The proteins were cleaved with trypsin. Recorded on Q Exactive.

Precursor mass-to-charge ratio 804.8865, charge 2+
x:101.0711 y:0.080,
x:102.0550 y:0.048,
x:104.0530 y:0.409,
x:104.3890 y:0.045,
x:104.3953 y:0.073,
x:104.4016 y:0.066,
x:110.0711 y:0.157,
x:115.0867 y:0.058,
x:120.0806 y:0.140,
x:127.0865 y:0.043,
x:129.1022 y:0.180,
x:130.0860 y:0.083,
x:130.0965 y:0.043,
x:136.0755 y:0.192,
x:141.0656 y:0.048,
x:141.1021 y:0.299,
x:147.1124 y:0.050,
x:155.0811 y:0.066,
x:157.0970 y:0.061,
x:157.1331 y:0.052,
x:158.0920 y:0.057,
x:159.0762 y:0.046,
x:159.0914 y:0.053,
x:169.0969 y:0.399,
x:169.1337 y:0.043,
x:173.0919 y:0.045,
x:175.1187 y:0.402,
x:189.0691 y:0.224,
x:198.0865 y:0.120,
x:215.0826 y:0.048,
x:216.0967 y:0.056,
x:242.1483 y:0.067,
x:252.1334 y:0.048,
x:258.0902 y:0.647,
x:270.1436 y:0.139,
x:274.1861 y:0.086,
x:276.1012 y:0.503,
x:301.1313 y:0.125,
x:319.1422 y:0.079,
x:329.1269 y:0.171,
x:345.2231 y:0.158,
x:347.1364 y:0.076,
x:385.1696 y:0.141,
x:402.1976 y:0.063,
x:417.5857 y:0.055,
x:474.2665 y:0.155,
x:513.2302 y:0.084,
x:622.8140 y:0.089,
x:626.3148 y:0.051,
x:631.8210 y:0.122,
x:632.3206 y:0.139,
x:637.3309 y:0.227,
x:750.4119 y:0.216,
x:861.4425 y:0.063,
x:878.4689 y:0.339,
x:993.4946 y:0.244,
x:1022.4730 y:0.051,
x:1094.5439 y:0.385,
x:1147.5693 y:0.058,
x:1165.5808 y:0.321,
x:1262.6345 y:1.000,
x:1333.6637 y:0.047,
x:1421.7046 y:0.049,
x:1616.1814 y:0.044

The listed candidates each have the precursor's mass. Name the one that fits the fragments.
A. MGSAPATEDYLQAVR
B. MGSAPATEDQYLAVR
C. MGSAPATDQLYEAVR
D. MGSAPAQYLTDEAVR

Answer: C
Matched b and y ions per candidate: 12 for A, 12 for B, 16 for C and 12 for D.

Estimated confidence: 0.99
Interpreted peaks: 175.1187 [y1+], 274.1861 [y2+], 345.2231 [y3+], 474.2665 [y4+], 637.3309 [y5+], 750.4119 [y6+], 878.4689 [y7+], 993.4946 [y8+], 1094.5439 [y9+], 1165.5808 [y10+], 1262.6345 [y11+], 631.8210 [y11++], 1333.6637 [y12+], 189.0691 [b2+], 276.1012 [b3+], 347.1364 [b4+], 158.0920 [y1-NH3+], 861.4425 [y7-NH3+], 1147.5693 [y10-H2O+], 622.8140 [y11-H2O++], 258.0902 [b3-H2O+], 329.1269 [b4-H2O+], 319.1422 [a4+], 141.0656 [int. SA-H2O], 141.1021 [int. AP-CO], 155.0811 [int. AT-H2O], 159.0762 [int. SA], 169.0969 [int. AP], 173.0919 [int. AT], 198.0865 [int. GSA-H2O], 216.0967 [int. GSA], 242.1483 [int. QL], 252.1334 [int. PAT-H2O], 270.1436 [int. PAT], 385.1696 [int. PATD], 513.2302 [int. PATDQ], 626.3148 [int. PATDQL], 101.0711 [imm(Q)], 102.0550 [imm(E)], 104.0530 [imm(M)], 136.0755 [imm(Y)], 632.3206 [y11++ 13C]